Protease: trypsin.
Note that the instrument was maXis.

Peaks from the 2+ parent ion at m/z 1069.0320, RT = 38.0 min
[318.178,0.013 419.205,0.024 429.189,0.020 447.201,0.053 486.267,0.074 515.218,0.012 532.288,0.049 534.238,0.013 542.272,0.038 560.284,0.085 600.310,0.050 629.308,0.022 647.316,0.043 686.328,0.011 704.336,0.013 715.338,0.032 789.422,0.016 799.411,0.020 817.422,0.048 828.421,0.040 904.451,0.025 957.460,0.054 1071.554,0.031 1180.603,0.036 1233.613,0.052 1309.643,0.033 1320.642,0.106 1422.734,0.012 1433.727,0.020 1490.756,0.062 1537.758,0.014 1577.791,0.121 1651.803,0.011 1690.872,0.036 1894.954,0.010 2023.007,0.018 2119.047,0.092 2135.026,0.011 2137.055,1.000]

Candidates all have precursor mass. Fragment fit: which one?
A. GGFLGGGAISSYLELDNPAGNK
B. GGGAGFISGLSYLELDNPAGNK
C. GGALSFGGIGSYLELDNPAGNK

Choose B, GGGAGFISGLSYLELDNPAGNK. Matching b and y ions: 17 for A, 25 for B and 18 for C.

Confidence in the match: very strong, 99%
Ion assignments: 318.178 is y(3) | 419.205 is a(6) | 429.189 is b(6)-H2O | 447.201 is b(6) | 486.267 is y(5) | 532.288 is a(7) | 542.272 is b(7)-H2O | 560.284 is b(7) | 600.310 is y(6) | 629.308 is b(8)-H2O | 647.316 is b(8) | 686.328 is b(9)-H2O | 704.336 is b(9) | 715.338 is y(7) | 789.422 is a(10) | 799.411 is b(10)-H2O | 817.422 is b(10) | 828.421 is y(8) | 904.451 is b(11) | 957.460 is y(9) | 1180.603 is b(13) | 1233.613 is y(11) | 1309.643 is b(14) | 1320.642 is y(12) | 1422.734 is b(15) | 1433.727 is y(13) | 1490.756 is y(14) | 1537.758 is b(16) | 1577.791 is y(15) | 1651.803 is b(17) | 1690.872 is y(16) | 1894.954 is y(18) | 2023.007 is y(20) | 2137.055 is p